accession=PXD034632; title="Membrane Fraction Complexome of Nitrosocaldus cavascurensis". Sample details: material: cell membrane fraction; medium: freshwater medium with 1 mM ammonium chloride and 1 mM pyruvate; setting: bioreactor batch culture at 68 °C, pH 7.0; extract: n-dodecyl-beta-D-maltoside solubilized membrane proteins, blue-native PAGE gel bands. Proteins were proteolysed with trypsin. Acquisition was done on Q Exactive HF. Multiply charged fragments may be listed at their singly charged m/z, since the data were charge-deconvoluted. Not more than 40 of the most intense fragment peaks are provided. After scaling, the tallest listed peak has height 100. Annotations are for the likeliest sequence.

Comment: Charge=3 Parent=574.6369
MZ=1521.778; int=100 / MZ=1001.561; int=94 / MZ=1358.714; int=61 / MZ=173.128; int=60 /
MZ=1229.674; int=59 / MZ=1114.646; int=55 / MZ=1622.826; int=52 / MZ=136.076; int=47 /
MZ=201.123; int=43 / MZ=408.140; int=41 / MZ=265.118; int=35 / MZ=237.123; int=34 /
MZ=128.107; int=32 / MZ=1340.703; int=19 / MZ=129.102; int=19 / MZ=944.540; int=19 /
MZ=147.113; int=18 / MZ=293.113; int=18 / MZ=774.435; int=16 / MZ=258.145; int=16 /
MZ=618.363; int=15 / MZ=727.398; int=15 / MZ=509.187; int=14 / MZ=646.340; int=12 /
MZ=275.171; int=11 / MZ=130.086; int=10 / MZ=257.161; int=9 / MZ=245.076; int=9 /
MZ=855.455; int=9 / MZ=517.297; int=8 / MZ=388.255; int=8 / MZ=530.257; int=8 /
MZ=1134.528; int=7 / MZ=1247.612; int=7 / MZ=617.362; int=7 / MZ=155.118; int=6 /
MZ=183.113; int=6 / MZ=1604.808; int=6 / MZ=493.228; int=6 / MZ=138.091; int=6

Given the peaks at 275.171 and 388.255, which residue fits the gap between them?
Gap 113.084: leucine or isoleucine (L/I), residue mass 113.084.

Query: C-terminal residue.
The residue is lysine (K).

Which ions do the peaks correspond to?
y1 +K	147.113
y2 +Q	275.171
y2++	138.091
y3 +I	388.255
y4 +E	517.297
y5 +E	646.340
y6 +K	774.435
y8 +GL	944.540
y9 +G	1001.561
y10 +I	1114.646
y11 +D	1229.674
y12 +E	1358.714
y13 +Y	1521.778
y14 +T	1622.826
b2 +VT	201.123
b4 +YE	493.228
y1-H2O	129.102
y1-NH3	130.086
y2-H2O	257.161
y2-NH3	258.145
y12-H2O	1340.703
y14-H2O	1604.808
b2-H2O	183.113
a2	173.128
int(TY-CO)	237.123
int(ED)	245.076
int(TY)	265.118
int(YE)	293.113
int(YED)	408.140
int(TYED)	509.187
imm(Y)	136.076

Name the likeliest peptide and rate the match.
VTYEDIGGLKEEIQK
Estimated probability: 99%